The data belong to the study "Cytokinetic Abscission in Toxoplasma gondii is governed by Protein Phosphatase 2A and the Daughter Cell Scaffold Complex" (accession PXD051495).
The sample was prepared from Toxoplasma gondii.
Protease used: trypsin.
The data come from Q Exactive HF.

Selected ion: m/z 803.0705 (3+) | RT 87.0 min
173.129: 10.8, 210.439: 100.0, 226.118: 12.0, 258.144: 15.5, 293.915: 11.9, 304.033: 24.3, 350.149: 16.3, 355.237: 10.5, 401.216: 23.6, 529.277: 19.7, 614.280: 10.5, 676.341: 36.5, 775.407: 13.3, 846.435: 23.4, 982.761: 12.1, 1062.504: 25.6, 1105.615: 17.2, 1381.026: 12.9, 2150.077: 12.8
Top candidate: WYLQAGTPEVTVSEAVFQPER
Certainty: 0.90
PTMs: none
Calculated monoisotopic mass: 2406.1856 Da
Intensity explained: 39%
Cleavages seen: 7 of 20
Source protein: Putative aminopeptidase N (TGRH88_044150, A0A7J6K0L4)
Protein positions: 977-997
Protein's organism: Toxoplasma gondii
Order taken from the database: W1-Y2, L3-V12, S13-E14, P19-R21
Assigned peaks: {"b2": 350.149, "y3": 401.216, "y4": 529.277, "y5": 676.341, "y6": 775.407, "y7": 846.435, "y9": 1062.504}